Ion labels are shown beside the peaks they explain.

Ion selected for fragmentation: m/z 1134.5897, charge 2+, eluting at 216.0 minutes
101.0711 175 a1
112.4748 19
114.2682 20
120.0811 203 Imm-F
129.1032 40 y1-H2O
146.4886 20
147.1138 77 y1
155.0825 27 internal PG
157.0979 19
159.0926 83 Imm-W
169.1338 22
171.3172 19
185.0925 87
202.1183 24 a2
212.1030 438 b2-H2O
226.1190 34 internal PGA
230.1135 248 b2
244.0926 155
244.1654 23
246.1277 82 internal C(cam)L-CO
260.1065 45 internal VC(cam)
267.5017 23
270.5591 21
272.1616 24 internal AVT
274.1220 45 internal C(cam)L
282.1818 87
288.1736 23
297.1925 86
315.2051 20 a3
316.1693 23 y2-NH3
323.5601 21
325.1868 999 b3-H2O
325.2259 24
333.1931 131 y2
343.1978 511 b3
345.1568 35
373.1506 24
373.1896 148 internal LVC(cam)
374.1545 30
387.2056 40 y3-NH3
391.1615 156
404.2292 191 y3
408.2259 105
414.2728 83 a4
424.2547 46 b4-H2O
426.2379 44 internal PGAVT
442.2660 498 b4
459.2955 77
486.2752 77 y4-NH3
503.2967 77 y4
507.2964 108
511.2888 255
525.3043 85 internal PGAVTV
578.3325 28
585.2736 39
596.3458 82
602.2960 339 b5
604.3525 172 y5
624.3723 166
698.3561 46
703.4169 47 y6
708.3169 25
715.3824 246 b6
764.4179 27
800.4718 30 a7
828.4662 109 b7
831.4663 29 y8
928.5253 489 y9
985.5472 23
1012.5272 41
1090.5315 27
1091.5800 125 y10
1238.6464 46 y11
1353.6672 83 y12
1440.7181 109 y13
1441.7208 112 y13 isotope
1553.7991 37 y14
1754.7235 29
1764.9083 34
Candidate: (cam)-ATLVC(cam)LISDFYPGAVTVAWK
Match probability: 75%
Not ruled out: none
Neutral mass: 2267.165 Da

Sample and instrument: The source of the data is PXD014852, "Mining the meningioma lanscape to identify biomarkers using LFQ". Sample species: Homo sapiens. Digestion enzyme: trypsin. Acquisition: HCD on Q Exactive.